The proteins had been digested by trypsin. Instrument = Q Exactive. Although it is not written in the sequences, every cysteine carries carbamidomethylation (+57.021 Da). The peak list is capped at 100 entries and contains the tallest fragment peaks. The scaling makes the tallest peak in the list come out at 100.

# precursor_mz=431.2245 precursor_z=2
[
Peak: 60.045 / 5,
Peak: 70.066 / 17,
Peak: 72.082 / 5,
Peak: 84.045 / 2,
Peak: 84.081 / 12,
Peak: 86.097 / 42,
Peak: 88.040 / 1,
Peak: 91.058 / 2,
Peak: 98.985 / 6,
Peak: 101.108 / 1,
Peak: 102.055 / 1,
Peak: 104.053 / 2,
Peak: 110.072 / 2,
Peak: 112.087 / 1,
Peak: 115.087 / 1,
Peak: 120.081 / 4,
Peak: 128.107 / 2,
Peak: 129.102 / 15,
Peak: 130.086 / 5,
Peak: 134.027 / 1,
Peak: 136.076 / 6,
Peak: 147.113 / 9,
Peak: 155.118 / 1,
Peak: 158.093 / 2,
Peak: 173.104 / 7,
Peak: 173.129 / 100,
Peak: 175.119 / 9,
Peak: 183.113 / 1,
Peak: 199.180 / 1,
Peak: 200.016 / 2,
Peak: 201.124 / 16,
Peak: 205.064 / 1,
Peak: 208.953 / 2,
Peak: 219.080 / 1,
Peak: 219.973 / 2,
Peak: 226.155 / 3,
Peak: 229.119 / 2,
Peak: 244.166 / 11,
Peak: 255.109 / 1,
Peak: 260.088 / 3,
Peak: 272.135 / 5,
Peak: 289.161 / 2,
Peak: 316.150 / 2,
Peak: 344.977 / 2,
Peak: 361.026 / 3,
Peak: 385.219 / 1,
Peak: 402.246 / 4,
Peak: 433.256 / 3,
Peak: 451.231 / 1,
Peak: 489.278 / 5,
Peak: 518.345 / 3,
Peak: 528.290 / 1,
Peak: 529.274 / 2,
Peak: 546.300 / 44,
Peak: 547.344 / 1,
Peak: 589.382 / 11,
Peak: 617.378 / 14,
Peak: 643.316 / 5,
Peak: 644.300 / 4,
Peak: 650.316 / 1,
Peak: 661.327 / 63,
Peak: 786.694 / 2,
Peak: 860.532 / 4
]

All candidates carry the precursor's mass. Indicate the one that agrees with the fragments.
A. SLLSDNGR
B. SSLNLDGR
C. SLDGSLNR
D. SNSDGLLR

Which one? C, SLDGSLNR. Number of matched b and y ions: 3 for A, 1 for B, 8 for C and 1 for D.

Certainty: 99%
Peaks accounted for:
  175.119 y1
  289.161 y2
  402.246 y3
  489.278 y4
  546.300 y5
  661.327 y6
  201.124 b2
  316.150 b3
  158.093 y1-NH3
  272.135 y2-NH3
  385.219 y3-NH3
  528.290 y5-H2O
  529.274 y5-NH3
  643.316 y6-H2O
  644.300 y6-NH3
  183.113 b2-H2O
  60.045 a1
  173.129 a2
  229.119 internal LD
  260.088 internal DGS
  86.097 immonium L/I
  88.040 immonium D
  112.087 immonium R-NH3